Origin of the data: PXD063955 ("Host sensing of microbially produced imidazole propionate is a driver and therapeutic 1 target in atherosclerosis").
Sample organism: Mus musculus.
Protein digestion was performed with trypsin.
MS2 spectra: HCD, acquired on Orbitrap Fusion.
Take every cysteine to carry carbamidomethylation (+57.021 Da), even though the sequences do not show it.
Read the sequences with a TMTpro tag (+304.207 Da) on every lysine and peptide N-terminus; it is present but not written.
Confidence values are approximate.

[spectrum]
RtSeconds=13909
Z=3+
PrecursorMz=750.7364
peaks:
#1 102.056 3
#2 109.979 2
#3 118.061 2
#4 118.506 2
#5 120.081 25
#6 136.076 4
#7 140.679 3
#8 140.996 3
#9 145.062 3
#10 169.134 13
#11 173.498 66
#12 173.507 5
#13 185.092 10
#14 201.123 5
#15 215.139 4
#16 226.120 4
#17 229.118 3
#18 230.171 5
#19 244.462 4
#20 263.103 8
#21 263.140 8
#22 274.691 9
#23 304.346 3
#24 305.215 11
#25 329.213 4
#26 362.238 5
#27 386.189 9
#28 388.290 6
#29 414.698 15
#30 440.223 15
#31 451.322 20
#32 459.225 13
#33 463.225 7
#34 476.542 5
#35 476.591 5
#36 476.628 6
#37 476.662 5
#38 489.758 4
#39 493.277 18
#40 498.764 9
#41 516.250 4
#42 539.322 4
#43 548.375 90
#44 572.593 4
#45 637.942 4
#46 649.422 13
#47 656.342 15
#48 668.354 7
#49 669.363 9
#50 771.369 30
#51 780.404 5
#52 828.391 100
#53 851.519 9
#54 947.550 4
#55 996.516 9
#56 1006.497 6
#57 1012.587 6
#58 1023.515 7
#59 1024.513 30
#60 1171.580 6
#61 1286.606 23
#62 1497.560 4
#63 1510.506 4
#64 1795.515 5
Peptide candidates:
  GMYDGPVFDLTTTPK: very high
Monoisotopic mass: 2249.1899 Da
Precursor mass error: -1.1 ppm
From protein: Dihydropyrimidinase-related protein 3 (Dpysl3, Q62188)
Position in protein: 497-511
Organism: Mus musculus
Assignments: imm(F) = 120.081; imm(Y) = 136.076; int(DL-CO) = 201.123; int(LT) = 215.139; int(DL) = 229.118; int(FD) = 263.103; y(2)++ = 274.691; tag ion = 305.215; b(1) = 362.238; y(1) = 451.322; int(PVFD) = 459.225; b(2) = 493.277; y(2) = 548.375; y(3) = 649.422; b(3) = 656.342; b(4) = 771.369; b(5) = 828.391; y(5) = 851.519; a(7) = 996.516; b(7)-H2O = 1006.497; b(7) = 1024.513; b(8) = 1171.580; b(9) = 1286.606